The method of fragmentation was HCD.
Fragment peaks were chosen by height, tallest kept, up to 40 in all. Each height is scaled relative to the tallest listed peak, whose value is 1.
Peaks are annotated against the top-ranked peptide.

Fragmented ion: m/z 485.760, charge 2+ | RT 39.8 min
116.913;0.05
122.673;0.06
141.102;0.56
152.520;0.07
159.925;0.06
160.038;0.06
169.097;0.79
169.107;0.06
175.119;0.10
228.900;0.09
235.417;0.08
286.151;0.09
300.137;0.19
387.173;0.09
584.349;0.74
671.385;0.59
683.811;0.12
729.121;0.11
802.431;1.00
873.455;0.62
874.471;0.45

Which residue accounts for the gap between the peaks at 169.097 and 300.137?
It works out to 131.040, which fits methionine (M) (residue mass 131.040).

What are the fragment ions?
- a2, 141.102
- b2, 169.097
- y1, 175.119
- y2-NH3, 286.151
- b3, 300.137
- b4, 387.173
- y5, 584.349
- y6, 671.385
- y7, 802.431
- y8, 873.455

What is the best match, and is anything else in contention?
PAMSPALQR
Probability: 99%

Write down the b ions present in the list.
b2, b3 and b4.